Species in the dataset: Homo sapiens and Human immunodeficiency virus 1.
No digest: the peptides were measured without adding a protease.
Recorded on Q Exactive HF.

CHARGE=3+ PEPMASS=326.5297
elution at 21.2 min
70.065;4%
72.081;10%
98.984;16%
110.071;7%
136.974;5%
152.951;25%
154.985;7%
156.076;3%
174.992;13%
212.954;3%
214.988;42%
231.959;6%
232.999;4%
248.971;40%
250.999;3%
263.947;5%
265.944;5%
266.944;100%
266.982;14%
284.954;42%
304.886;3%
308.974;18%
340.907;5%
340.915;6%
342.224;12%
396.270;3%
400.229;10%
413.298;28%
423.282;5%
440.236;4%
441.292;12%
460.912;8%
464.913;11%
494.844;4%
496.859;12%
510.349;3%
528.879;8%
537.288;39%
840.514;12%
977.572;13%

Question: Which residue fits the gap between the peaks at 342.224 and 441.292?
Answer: The interval measures 99.068 and matches valine (V), residue mass 99.068.

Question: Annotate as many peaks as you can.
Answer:
imm. P: 70.07
imm. V: 72.08
imm. H: 110.07
y1: 156.08
b3: 342.22
a4: 413.30
b4-H2O: 423.28
y4: 440.24
b4: 441.29
y5: 537.29
prec: 977.57

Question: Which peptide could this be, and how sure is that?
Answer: RGKVPGRAH, probability 99%

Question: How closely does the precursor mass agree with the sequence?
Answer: A theoretical m/z of 326.5299 puts the error at -0.6 ppm.

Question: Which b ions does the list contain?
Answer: b3 and b4.

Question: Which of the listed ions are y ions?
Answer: y1, y4 and y5.

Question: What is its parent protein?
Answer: Phosphatidylglycerophosphatase and protein-tyrosine phosphatase 1 (PTPMT1, Q8WUK0, Homo sapiens), residues 26 to 34.